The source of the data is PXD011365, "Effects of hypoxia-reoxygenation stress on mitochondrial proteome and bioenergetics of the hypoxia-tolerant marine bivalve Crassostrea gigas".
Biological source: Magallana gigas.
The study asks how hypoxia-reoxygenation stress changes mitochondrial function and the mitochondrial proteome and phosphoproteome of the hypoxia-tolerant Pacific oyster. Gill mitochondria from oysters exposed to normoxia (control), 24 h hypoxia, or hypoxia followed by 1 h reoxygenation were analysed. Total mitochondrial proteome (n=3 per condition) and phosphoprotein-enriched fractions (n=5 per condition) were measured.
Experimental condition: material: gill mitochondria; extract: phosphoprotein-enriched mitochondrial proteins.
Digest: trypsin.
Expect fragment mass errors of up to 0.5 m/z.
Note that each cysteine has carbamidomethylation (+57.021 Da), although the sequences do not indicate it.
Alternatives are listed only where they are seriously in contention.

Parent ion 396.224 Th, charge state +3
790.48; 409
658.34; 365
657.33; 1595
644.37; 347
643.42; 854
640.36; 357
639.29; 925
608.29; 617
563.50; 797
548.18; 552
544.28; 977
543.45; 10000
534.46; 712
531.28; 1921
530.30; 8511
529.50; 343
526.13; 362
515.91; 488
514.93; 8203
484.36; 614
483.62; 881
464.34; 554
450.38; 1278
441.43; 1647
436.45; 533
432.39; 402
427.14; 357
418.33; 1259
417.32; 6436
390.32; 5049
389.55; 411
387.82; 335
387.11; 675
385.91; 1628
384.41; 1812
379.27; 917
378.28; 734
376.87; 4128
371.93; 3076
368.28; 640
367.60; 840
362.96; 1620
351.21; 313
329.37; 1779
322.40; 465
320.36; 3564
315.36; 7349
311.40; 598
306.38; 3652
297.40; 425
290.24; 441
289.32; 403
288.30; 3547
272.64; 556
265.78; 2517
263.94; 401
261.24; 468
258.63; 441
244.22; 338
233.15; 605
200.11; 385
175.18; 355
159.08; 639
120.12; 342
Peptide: TGTHFILELR (99%)
Mods: none; Chemical formula: C54H87N15O15; Bonds covered: 9 of 9; Neutral mass: 1185.650 Da; Residues whose order the peaks leave open: none
Peak labels: 543.45 y9++, 530.30 y4, 514.93 y8++, 417.32 y3, 390.32 prec-H2O+++, 376.87 b7-H2O++, 320.36 b6-H2O++, 288.30 y2, 265.78 y4++, 531.28 y4 13C, 329.37 b6++, 441.43 b8-H2O++, 385.91 b7++, 362.96 y9+++, 657.33 b6, 450.38 b8++, 418.33 y3 13C, 639.29 b6-H2O, 379.27 b4-H2O, 643.42 y5, 159.08 b2, 272.64 b5++, 464.34 y7++, 322.40 y5++, 790.48 y6, 658.34 b6 13C, 640.36 b6-H2O 13C, 175.18 y1, 644.37 y5 13C, 120.12 Imm-F